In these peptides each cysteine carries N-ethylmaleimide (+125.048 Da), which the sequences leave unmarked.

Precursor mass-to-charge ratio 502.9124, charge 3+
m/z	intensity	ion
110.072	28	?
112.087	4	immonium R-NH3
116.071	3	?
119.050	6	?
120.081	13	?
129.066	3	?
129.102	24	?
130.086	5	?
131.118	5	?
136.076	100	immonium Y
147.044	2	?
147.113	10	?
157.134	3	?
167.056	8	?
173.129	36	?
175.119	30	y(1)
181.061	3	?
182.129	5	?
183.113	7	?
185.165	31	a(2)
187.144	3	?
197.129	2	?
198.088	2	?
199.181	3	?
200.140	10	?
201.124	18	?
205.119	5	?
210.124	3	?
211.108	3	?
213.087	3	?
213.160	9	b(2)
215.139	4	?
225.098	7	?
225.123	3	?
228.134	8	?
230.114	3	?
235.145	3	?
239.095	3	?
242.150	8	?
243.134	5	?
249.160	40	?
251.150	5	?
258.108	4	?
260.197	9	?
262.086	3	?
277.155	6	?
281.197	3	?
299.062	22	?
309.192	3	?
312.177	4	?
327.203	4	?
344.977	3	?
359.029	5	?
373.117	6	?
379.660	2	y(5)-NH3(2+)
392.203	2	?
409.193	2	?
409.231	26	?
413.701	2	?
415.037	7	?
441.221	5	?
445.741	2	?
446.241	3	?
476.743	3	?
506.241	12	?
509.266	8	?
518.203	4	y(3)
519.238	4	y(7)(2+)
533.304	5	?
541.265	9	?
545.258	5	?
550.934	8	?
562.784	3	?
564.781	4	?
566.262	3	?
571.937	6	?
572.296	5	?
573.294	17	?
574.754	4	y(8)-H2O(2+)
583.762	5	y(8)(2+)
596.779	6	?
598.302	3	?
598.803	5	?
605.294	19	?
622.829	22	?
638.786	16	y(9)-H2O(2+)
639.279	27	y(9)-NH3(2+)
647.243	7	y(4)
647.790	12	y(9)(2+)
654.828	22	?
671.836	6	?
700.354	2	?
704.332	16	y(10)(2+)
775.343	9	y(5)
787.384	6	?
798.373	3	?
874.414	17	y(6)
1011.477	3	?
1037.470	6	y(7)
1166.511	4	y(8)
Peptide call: VLQEYVKECDR
Chance of being right: 99%
Precursor mass error: -2.0 ppm; Intensity explained: 34%; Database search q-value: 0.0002; Order not shown by the fragments: C9-D10
Likely interfering peptide: YLQNM(ox)FALHSSQYPHR/4 at m/z 502.74, with b(2) 277.155, y(2) 312.177, y(3) 409.231, y(4) 572.296, y(5) 700.354, y(6) 787.384, y(8) 1011.477

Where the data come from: The sample analysed here came from Drosophila melanogaster. Experimental condition: strain: S2R+; material: cells; genotype: control knockdown (lacZ dsRNA). Proteolysis: trypsin. Measured on Q Exactive Plus (HCD).